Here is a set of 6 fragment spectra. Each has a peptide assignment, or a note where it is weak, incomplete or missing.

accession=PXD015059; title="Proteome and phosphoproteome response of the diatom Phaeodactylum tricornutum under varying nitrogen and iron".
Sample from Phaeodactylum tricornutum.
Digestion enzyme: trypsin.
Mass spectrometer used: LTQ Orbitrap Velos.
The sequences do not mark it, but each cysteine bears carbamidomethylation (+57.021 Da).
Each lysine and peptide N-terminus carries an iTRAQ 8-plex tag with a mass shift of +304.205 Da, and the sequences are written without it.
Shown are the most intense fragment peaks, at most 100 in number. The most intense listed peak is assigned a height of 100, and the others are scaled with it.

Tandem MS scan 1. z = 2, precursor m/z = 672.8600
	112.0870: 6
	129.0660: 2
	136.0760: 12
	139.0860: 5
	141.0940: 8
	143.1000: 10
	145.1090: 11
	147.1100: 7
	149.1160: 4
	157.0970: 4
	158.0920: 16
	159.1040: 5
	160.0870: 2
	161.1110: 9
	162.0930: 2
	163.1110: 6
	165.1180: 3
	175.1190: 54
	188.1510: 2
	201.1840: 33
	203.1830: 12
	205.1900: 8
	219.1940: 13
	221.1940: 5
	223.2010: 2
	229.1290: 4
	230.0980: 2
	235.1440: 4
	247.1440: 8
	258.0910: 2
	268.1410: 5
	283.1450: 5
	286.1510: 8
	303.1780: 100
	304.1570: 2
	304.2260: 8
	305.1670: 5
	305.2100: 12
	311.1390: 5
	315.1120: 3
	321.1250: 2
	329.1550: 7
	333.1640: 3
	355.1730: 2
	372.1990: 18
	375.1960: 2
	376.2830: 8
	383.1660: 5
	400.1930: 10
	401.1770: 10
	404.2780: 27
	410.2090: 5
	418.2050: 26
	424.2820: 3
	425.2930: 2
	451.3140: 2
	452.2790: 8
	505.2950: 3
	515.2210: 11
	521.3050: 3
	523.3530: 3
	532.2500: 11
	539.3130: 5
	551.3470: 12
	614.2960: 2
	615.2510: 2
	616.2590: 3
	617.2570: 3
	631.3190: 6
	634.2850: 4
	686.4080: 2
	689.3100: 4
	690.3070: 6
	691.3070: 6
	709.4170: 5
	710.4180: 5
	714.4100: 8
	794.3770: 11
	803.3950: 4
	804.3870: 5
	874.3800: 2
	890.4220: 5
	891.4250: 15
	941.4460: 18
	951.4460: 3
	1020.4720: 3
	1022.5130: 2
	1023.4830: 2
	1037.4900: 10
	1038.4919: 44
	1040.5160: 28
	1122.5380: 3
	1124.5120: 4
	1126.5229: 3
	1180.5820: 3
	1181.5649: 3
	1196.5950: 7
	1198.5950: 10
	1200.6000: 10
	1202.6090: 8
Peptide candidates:
* VFYVNN[Deamidated]GAR - high
Peak identities: 112.0870 imm(R-NH3), 129.0660 int GA, 136.0760 imm(Y), 158.0920 y1-NH3, 175.1190 y1, 229.1290 y2-NH3, 283.1450 int FY-CO, 286.1510 y3-NH3, 303.1780 y3, 305.2100 intact tag, 311.1390 int FY, 376.2830 a1, 400.1930 y4-H2O, 401.1770 y4-NH3, 404.2780 b1, 410.2090 int FYV, 418.2050 y4, 515.2210 y5-NH3, 523.3530 a2, 532.2500 y5, 551.3470 b2, 614.2960 y6-NH3, 631.3190 y6, 686.4080 a3, 714.4100 b3, 794.3770 y7, 941.4460 y8

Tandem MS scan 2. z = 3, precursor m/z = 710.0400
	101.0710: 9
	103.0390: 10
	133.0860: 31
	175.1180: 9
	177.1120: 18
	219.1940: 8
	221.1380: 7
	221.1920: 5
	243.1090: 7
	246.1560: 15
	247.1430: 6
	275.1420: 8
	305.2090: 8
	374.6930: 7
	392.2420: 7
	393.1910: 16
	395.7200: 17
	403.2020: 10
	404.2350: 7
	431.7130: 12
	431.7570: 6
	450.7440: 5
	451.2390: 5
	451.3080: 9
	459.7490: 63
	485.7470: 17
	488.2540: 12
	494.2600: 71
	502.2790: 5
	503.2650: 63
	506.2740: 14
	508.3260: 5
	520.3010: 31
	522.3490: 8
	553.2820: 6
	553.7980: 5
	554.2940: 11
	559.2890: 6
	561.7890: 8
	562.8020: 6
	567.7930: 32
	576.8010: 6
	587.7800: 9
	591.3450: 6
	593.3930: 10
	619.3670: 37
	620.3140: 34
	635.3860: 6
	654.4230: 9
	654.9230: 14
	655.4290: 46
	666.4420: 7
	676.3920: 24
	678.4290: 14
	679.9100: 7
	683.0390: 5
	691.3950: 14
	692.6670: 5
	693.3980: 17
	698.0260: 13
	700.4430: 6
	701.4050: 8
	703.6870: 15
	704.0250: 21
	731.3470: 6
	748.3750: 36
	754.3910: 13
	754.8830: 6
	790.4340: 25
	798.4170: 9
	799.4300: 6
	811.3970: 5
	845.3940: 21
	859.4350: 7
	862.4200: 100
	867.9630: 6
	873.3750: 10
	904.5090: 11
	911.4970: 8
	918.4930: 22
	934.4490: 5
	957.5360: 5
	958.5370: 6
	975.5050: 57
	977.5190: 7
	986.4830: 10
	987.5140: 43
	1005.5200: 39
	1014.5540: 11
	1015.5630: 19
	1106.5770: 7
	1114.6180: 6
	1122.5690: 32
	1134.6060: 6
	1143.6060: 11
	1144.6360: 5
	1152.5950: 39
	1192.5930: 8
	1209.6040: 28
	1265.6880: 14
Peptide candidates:
* SQVGNQSFLNQNLM[Oxidation]AR via the M+1 peak - high
Peak identities: 101.0710 imm(Q), 175.1180 y1, 243.1090 int NQ, 246.1560 y2, 374.6930 y6++, 392.2420 b1, 393.1910 y3, 431.7130 y7++, 488.2540 y8++, 506.2740 y4, 520.3010 b2, 553.2820 y9-NH3++, 561.7890 y9++, 619.3670 b3, 620.3140 y5, 676.3920 b4, 704.0250 prec-NH3+++, 731.3470 y6-NH3, 748.3750 y6, 790.4340 b5, 798.4170 y7-CH4SO, 845.3940 y7-NH3, 862.4200 y7, 918.4930 b6, 975.5050 y8, 987.5140 b7-H2O, 1005.5200 b7, 1122.5690 y9, 1152.5950 b8, 1209.6040 y10, 1265.6880 b9

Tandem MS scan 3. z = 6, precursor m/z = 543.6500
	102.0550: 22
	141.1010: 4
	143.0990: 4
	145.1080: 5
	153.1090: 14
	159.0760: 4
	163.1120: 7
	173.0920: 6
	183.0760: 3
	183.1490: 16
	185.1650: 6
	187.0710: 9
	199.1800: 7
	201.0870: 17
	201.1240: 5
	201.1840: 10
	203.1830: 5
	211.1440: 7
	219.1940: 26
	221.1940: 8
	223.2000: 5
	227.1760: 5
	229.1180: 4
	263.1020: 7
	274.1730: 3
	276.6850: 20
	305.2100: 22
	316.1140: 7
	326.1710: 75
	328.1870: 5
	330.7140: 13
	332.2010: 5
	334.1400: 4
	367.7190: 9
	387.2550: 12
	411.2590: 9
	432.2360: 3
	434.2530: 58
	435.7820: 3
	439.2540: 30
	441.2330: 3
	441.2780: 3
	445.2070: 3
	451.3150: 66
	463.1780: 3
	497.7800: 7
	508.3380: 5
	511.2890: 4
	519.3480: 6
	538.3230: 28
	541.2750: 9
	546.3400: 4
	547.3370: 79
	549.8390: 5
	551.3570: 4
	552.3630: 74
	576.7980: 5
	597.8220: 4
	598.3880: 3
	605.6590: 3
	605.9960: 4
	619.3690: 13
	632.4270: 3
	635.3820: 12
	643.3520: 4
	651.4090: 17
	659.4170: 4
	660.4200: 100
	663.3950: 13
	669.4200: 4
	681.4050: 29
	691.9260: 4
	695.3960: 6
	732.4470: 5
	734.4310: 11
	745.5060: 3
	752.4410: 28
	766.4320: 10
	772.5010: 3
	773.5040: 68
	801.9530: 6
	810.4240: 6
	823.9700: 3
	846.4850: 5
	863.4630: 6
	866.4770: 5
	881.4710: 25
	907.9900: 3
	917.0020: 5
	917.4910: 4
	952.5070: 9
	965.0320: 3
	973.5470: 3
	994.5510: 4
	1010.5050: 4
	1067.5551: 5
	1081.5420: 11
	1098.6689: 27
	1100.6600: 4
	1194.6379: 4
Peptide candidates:
* EILLPIDIVIADKFDAEAETK via the M+1 peak - high
Peak identities: 102.0550 imm(E), 159.0760 int AD-CO, 173.0920 int AE-CO, 183.0760 int AE-H2O, 183.1490 int LP-CO, 187.0710 int AD, 199.1800 int IL-CO, 201.0870 int AE, 201.1240 int ID-CO, 211.1440 int LP, 227.1760 int IL, 229.1180 int ID, 263.1020 int FD, 276.6850 y2++, 305.2100 intact tag, 316.1140 int DAE, 326.1710 int PID, 328.1870 int DIV, 332.2010 y3-H2O++, 334.1400 int FDA, 367.7190 y4-H2O++, 432.2360 y5-H2O++, 434.2530 b1, 439.2540 int LPID, 451.3150 y1, 463.1780 int FDAE, 538.3230 int PIDIV, 547.3370 b2, 552.3630 y2, 619.3690 int ADK, 632.4270 a3, 651.4090 int PIDIVI, 660.4200 b3, 663.3950 y3-H2O, 681.4050 y3, 695.3960 int DKF, 732.4470 int IADK, 734.4310 y4-H2O, 745.5060 a4, 752.4410 y4, 766.4320 int ADKF, 773.5040 b4, 810.4240 int DKFD, 907.9900 y11-H2O++, 1067.5551 y7, 1098.6689 b7

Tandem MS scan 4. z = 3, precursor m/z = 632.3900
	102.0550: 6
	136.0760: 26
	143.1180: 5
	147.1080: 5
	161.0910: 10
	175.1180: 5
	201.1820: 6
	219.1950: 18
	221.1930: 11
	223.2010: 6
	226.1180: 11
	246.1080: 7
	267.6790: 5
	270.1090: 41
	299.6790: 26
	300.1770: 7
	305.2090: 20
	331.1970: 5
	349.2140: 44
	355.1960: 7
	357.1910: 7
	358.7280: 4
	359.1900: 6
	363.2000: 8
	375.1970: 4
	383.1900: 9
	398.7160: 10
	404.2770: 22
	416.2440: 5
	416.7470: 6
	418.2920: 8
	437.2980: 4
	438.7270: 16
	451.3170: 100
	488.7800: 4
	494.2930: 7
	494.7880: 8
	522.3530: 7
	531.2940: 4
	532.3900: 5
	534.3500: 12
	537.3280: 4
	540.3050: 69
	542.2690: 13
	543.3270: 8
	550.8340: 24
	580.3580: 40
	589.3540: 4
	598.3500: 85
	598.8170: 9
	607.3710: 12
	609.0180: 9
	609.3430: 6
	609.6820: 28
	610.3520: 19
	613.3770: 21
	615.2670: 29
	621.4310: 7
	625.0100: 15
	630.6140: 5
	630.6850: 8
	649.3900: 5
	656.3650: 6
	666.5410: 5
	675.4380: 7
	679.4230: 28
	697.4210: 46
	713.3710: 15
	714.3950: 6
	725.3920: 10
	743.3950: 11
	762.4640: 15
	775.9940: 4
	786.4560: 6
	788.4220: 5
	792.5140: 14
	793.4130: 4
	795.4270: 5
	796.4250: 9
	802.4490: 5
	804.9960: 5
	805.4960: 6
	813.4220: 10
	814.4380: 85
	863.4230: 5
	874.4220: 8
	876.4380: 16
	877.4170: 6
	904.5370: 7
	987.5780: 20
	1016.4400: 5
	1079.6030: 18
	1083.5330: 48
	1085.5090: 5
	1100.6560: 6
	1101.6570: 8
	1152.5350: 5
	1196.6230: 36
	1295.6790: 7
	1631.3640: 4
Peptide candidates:
* ALSVSPQILVEK via the M+3 peak - high
Peak identities: 102.0550 imm(E), 305.2090 intact tag, 451.3170 y1, 580.3580 y2, 675.4380 b4, 679.4230 y3, 762.4640 b5, 792.5140 y4, 987.5780 b7, 1100.6560 b8, 1101.6570 b8 13C

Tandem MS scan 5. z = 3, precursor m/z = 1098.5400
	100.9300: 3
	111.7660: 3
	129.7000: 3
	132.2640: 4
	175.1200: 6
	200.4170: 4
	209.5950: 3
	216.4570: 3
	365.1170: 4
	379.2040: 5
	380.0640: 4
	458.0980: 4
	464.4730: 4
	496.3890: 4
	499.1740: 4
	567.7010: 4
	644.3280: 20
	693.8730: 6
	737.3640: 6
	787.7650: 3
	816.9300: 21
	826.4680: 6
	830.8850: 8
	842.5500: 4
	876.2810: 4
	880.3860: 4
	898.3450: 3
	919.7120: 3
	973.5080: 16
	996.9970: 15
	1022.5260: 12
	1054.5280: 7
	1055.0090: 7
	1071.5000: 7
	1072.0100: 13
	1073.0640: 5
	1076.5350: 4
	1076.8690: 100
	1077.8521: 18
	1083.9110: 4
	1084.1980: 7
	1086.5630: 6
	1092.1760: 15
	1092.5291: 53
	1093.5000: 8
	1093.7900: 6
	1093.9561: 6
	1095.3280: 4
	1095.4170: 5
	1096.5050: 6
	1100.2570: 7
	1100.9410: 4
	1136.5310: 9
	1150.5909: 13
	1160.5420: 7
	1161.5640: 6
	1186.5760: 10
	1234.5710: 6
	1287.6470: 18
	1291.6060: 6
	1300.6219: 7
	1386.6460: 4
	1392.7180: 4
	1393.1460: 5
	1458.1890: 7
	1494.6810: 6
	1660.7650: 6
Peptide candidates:
* GFGFIM[Oxidation]PDDGSTDVFVHQTAIQTEGFR via the M+1 peak - fairly high
Peak identities: 175.1200 y1, 379.2040 y3, 644.3280 y11++, 693.8730 y12++, 737.3640 y6, 816.9300 y14++, 826.4680 b5, 973.5080 b6, 996.9970 y18++, 1022.5260 y9, 1072.0100 b17++, 1076.8690 prec-CH4SO+++, 1092.5291 prec-NH3+++, 1150.5909 y10, 1160.5420 y21++, 1186.5760 b19++, 1287.6470 y11, 1300.6219 b9, 1660.7650 b13

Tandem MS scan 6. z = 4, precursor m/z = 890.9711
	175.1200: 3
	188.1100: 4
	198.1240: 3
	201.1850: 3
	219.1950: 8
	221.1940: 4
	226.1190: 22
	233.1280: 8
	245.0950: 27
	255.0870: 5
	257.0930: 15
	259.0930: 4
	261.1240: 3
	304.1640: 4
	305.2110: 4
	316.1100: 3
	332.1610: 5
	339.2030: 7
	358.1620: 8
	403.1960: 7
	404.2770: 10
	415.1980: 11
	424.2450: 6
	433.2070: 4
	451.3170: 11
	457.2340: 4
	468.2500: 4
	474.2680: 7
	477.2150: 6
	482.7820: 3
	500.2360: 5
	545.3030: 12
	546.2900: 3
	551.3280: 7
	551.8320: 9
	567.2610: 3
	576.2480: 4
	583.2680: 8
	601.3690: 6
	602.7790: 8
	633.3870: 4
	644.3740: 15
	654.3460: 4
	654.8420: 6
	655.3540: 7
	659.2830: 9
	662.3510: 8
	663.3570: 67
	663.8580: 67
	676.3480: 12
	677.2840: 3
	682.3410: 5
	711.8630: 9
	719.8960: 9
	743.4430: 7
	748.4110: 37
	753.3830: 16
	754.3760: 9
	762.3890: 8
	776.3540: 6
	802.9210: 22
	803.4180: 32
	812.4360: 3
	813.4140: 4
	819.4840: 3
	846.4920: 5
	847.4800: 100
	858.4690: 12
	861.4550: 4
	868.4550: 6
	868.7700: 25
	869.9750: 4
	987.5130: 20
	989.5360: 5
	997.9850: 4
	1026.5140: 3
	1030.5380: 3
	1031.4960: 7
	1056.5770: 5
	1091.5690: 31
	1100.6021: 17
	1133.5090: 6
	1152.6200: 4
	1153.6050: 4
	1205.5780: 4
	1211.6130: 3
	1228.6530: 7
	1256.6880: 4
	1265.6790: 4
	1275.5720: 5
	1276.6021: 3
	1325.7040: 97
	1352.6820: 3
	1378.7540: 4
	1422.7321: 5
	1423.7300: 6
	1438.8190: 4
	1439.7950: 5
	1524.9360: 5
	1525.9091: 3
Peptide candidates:
* VTGADVPM[Oxidation]PYATVLENAALPQLEDVVAAVER via the M+2 peak - medium
* VTGADVPM[Oxidation]PYATVLEN[Deamidated]AALPQLEDVVAAVER via the M+1 peak - very low
* VTGADVP[Oxidation]MPYATVLENAALPQLEDVVAAVER via the M+2 peak - very low
Peak identities for the first candidate: 175.1200 y1, 198.1240 int PQ-CO, 226.1190 int PQ, 233.1280 int PY-CO, 245.0950 int PM[Oxidation], 261.1240 int PY, 304.1640 y2, 305.2110 intact tag, 332.1610 int PYA, 339.2030 int LPQ, 358.1620 int LED, 404.2770 b1, 433.2070 int PYAT, 457.2340 y4-NH3, 474.2680 y4, 545.3030 y5, 576.2480 int PM[Oxidation]PYA, 633.3870 b4, 644.3740 y6, 654.3460 y12-H2O++, 654.8420 y12-NH3++, 663.3570 y12++, 663.8580 y12++ 13C, 682.3410 int PQLEDV, 719.8960 y13++, 743.4430 y7, 748.4110 b5, 819.4840 a6, 847.4800 b6, 858.4690 y8, 987.5130 y9, 1091.5690 b8, 1100.6021 y10, 1211.6130 y11-NH3, 1228.6530 y11, 1325.7040 y12, 1422.7321 b11, 1423.7300 b11 13C